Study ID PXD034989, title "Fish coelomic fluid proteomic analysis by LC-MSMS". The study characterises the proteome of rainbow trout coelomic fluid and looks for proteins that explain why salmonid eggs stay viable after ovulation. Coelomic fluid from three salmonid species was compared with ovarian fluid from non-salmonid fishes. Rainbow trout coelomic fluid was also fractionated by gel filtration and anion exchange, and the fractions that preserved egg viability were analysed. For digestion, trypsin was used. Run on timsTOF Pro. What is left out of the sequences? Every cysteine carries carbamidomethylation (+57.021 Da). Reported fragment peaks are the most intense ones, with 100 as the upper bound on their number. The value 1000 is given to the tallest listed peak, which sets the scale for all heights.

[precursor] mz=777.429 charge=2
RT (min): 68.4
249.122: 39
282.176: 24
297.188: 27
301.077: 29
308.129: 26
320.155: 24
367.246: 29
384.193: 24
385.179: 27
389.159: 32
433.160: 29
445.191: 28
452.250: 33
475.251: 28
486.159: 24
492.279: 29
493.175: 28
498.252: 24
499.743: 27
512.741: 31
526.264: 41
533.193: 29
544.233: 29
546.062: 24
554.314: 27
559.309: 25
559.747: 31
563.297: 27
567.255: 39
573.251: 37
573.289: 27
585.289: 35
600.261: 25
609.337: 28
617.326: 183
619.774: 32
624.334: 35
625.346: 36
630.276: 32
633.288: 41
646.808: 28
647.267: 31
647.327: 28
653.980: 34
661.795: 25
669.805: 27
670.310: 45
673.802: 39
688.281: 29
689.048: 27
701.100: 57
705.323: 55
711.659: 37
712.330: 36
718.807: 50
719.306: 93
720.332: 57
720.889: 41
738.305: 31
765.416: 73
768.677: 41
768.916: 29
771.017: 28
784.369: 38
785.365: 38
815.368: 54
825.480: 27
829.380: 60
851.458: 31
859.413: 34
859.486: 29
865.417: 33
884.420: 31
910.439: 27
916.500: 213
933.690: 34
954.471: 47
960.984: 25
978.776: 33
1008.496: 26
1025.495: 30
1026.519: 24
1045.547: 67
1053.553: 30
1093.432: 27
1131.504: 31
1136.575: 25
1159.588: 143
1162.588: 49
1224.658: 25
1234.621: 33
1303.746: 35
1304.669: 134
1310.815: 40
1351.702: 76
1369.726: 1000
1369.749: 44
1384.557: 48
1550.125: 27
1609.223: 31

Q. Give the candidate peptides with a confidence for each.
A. LAPLNEGGVSELLNK
Confidence: 0.99

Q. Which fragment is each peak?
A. 1369.726 -> y(13), 916.500 -> y(9), 1159.588 -> y(11), 1351.702 -> y(13)-H2O, 1045.547 -> y(10), 720.889 -> y(14)++, 851.458 -> b(9), 492.279 -> b(5)-NH3, 859.486 -> y(8), 768.916 -> parent-NH3++, 282.176 -> b(3)

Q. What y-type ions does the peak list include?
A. y8, y9, y10, y11, y13 and y14.

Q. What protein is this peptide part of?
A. Leucine zipper transcription factor-like protein 1 (A0A8C7UMW2, Oncorhynchus mykiss), residues 137 to 151 (shared; other genes: 4).

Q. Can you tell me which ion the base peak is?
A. m/z 1369.726 is labelled y(13), which refers to the last 13 residues (PLNEGGVSELLNK), charge 1+.